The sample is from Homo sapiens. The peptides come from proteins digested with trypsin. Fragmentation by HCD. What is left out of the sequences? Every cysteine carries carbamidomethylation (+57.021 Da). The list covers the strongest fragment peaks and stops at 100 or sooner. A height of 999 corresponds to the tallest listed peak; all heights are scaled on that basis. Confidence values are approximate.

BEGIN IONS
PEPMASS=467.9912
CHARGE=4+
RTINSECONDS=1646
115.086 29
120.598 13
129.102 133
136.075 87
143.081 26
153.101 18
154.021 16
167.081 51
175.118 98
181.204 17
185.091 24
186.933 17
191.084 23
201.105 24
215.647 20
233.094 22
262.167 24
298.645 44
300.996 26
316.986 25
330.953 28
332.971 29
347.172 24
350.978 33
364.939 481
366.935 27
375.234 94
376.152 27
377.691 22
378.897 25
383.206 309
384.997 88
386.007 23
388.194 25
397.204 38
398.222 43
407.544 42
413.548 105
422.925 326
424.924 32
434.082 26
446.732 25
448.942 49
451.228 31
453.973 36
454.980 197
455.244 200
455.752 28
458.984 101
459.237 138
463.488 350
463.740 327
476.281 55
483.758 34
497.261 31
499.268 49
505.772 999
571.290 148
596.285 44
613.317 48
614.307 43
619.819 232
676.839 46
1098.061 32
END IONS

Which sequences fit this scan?
EMKKNPMTNYTTVRR 99%

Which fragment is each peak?
505.772 y8^2
463.488 precursor-H2O^4
463.740 precursor-NH3^4
619.819 y10^2
455.244 y7^2
571.290 y9^2
413.548 y10^3
175.118 y1
136.075 imm(Y)
499.268 b4-H2O
613.317 b5-H2O
676.839 y11^2
398.222 y6^2
497.261 y8-NH3^2
446.732 y7-NH3^2
233.094 a2
215.647 y3^2

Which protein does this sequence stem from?
Sulfotransferase 1A2 (SULT1A2, P50226), residues 231 to 245.

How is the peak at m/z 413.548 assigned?
The peak at m/z 413.548 is the ion y10^3, which here means the last 10 residues (PMTNYTTVRR), charge 3+.

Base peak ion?
Assignment for m/z 505.772: y8^2, i.e. the last 8 residues (TNYTTVRR), charge 2+.

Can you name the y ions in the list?
y1, y3, y6, y7, y8, y9, y10 and y11.